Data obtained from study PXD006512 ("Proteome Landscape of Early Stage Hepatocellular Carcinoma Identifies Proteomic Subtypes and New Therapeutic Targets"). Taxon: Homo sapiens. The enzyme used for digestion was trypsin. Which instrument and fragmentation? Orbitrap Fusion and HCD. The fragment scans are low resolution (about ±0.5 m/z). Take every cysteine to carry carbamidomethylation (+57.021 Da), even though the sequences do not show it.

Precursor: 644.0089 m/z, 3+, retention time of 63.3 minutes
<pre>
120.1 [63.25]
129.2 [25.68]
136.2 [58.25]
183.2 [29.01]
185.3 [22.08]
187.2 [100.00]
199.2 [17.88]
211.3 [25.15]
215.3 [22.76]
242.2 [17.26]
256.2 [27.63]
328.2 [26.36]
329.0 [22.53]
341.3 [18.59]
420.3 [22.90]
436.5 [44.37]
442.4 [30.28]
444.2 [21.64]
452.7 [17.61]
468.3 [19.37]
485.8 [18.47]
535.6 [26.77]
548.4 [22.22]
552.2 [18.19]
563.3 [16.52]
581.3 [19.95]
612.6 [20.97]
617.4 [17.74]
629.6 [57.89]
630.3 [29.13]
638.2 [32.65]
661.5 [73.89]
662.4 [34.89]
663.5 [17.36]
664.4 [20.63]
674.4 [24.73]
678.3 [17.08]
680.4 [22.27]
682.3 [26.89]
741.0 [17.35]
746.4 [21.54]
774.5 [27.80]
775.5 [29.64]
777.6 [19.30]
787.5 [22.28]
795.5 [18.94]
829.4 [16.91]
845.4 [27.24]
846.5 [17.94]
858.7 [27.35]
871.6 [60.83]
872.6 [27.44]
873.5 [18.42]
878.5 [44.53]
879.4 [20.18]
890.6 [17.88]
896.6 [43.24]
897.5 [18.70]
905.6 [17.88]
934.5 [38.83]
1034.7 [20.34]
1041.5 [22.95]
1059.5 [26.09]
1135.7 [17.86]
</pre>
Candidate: TLGGDHTITYPILQAMAK
Chance of being right: 0.99
Formula: C86H140N22O26S
Explained intensity: 51%
Bonds covered: 11 of 17
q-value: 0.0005
Protein: Guanidino acid hydrolase, mitochondrial (AGMAT, Q9BSE5)
Organism: Homo sapiens
Peak assignments: 187.2 a2; 661.5 y6; 871.6 y8; 136.2 imm. Y; 878.5 b9-H2O; 436.5 y8²⁺; 896.6 b9; 662.4 y6 isotope; 638.2 precursor-H2O³⁺; 774.5 y7; 872.6 y8 isotope; 858.7 y16²⁺; 682.3 b7; 1059.5 b10; 129.2 y1-H2O; 1041.5 b10-H2O; 420.3 y4; 215.3 b2; 548.4 y5; 444.2 b5; 664.4 b7-H2O; 1034.7 y9; 879.4 b9-H2O isotope; 581.3 b6; 795.5 b8; 897.5 b9 isotope; 1135.7 y10; 563.3 b6-H2O